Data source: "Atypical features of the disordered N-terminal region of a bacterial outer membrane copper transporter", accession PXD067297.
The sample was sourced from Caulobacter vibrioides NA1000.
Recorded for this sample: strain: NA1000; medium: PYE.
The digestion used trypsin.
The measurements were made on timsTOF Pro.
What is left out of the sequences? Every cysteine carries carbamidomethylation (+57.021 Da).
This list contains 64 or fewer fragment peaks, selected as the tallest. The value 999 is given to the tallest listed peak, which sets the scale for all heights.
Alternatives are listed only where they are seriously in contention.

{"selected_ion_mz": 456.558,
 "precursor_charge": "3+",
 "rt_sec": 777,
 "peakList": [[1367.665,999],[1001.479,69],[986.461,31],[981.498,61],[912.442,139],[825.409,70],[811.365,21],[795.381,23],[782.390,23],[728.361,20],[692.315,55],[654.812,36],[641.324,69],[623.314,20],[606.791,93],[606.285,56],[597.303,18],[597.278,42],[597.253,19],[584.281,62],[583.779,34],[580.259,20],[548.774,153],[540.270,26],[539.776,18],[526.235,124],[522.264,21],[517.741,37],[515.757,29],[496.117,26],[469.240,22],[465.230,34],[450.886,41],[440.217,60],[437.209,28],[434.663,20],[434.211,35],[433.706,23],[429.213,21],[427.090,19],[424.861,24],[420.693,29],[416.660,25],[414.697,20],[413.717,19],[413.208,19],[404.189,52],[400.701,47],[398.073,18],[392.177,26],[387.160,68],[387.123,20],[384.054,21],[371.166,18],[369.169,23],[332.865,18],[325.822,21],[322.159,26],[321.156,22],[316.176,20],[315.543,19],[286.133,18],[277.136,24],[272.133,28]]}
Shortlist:
- RDDRPSTTTYR - confident, 99%
Monoisotopic mass: 1366.6589 Da
Bonds covered: 10 of 10
Species: Caulobacter vibrioides
Stretches of unproven order: none
Annotation: 272.133 [b2]; 321.156 [y2-NH3]; 387.160 [b3]; 413.208 [y7^2]; 414.697 [b7^2]; 450.886 [p-NH3^3]; 465.230 [b8^2]; 515.757 [b9^2]; 522.264 [y4-H2O]; 526.235 [b4-NH3]; 539.776 [y9-H2O^2]; 540.270 [y4]; 548.774 [y9^2]; 597.278 [b10^2]; 606.285 [y10^2]; 623.314 [y5-H2O]; 641.324 [y5]; 728.361 [y6]; 811.365 [b7-NH3]; 825.409 [y7]; 981.498 [y8]; 1367.665 [p]